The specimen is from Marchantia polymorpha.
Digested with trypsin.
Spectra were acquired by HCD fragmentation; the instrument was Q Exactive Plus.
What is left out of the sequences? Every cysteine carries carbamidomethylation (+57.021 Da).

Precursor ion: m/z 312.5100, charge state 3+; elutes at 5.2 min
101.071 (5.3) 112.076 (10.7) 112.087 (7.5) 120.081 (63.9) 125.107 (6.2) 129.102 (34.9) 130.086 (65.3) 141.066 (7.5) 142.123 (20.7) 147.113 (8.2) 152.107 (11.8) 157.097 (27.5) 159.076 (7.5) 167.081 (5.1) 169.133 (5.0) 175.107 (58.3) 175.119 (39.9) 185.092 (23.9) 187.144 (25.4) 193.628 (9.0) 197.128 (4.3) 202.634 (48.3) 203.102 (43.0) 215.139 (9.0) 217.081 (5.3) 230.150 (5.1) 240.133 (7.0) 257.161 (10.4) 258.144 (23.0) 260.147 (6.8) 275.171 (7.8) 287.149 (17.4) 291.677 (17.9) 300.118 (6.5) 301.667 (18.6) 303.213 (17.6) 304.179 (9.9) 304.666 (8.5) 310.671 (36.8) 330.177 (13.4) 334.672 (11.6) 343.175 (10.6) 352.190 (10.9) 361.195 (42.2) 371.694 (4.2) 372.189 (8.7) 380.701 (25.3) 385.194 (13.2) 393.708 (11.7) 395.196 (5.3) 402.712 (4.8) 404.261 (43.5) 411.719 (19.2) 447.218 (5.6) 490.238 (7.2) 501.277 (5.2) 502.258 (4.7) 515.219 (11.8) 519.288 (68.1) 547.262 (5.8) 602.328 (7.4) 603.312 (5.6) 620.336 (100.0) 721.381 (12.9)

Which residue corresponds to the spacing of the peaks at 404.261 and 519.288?
The residue matching the gap of 115.027 is aspartate (D), residue mass 115.027.

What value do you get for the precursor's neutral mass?
Result 934.508 Da; calc: (m/z − 1.00728) × 3.

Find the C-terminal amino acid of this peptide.
R = arginine.

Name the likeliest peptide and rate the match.
LTTTDTKR
Posterior probability: 99%

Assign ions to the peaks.
immonium R-NH3 = 112.09; int(TT-CO) = 175.11; y1 = 175.12; int(TT-H2O) = 185.09; a2 = 187.14; y3-H2O^2 = 193.63; b2-H2O = 197.13; y3^2 = 202.63; int(TT) = 203.10; b2 = 215.14; int(TD) = 217.08; int(TK) = 230.15; y4^2 = 260.15; y5-H2O^2 = 301.67; y2 = 303.21; y5^2 = 310.67; y6-H2O^2 = 352.19; y6^2 = 361.20; y7-H2O^2 = 402.71; y3 = 404.26; y7^2 = 411.72; y4-H2O = 501.28; y4-NH3 = 502.26; y4 = 519.29; y5-H2O = 602.33; y5-NH3 = 603.31; y5 = 620.34; y6 = 721.38